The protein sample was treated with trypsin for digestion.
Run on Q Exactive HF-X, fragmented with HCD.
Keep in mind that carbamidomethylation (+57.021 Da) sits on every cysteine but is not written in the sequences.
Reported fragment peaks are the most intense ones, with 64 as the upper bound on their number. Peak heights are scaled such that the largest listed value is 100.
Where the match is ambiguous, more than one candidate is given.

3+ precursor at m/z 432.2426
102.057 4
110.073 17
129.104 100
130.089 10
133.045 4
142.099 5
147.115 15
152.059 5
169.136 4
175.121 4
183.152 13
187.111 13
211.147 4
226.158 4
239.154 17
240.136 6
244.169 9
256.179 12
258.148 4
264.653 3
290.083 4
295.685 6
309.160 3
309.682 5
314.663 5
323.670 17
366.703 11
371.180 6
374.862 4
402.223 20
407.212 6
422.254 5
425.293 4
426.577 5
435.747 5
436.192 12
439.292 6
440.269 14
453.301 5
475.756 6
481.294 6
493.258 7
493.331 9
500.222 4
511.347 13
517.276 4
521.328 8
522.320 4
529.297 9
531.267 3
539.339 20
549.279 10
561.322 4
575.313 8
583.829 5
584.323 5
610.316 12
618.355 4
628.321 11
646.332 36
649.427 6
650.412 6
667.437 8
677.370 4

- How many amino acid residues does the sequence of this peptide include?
  11 residues in total.

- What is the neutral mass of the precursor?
  Multiplying (m/z − 1.00728) by 3 gives a neutral mass of 1293.706 Da.

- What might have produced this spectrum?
  RPQVHNAFTPK, secure, 99%

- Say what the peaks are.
  110.073 immonium H, 129.104 y1-18, 130.089 y1-17, 147.115 y1, 226.158 y2-18, 244.169 y2, 309.682 b5(2+), 366.703 b6(2+), 402.223 b7(2+), 453.301 a4, 475.756 b8(2+), 481.294 b4, 517.276 b9-18(2+), 618.355 b5, 677.370 y6